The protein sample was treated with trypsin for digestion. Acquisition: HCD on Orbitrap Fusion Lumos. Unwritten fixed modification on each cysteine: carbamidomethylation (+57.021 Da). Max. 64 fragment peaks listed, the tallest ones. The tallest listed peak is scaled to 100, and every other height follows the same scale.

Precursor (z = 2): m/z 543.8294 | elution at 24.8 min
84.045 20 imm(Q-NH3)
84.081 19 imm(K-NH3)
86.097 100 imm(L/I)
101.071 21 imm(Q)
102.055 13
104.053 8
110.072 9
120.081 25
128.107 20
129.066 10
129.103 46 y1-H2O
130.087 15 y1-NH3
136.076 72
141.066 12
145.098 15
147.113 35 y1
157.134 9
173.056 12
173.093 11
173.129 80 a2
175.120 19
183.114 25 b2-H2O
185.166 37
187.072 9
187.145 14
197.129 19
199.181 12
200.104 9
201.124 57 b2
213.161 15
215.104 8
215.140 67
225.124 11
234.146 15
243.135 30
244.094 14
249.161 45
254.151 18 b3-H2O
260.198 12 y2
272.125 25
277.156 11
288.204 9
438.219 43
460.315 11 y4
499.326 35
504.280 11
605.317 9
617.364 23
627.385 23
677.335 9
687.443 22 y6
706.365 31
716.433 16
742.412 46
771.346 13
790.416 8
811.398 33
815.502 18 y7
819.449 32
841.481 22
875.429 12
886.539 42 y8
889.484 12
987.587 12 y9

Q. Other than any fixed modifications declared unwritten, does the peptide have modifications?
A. No.

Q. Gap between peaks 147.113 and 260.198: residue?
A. The separation is 113.085, consistent with leucine or isoleucine (L/I) at residue mass 113.084.

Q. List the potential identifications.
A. VTAQNLTVIK (very strong)
Probably mixed in: GADGAVLLTDR/2 at m/z 544.29, with 129.066 b2, 175.120 y1, 244.094 b3, 504.280 y4, 617.364 y5, 716.433 y6